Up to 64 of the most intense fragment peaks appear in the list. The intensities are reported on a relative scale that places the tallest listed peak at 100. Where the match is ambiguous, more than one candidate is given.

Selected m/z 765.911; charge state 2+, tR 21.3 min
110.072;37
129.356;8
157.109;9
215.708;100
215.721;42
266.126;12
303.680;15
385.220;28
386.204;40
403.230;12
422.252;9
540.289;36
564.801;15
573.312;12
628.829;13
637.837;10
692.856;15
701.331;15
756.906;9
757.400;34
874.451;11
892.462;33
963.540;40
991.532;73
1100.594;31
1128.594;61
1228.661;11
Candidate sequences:
- RPPAPSGTQVHQQK	good
Formula: C65H107N23O20
Intensity explained: 70%
Backbone bonds with an ion: 6 of 13
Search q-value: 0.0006
Protein: T-cell surface antigen CD2 (CD2, P06729)
Protein's organism: Homo sapiens
Neutral mass: 1529.807 Da
Order not fixed by the main ion series: R1-A4, P5-Q9
Peak identities:
imm(H)	110.072
int HQ	266.126
y3-H2O	385.220
y3-NH3	386.204
y3	403.230
b4	422.252
y4	540.289
b11^2	564.801
b12^2	628.829
b13^2	692.856
p-H2O^2	756.906
p-NH3^2	757.400
b9-H2O	874.451
b9	892.462
a10	963.540
b10	991.532
a11	1100.594
b11	1128.594

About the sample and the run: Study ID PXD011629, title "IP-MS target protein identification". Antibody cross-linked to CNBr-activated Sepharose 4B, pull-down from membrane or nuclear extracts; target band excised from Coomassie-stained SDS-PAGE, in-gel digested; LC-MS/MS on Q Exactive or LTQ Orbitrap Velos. Conditions of this sample: material: SDS-PAGE gel band of immunoprecipitate; treatment: immunoprecipitation with monoclonal antibody; extract: antibody pull-down, in-gel digest. The proteins were cleaved with trypsin. Fragment ions were generated by HCD.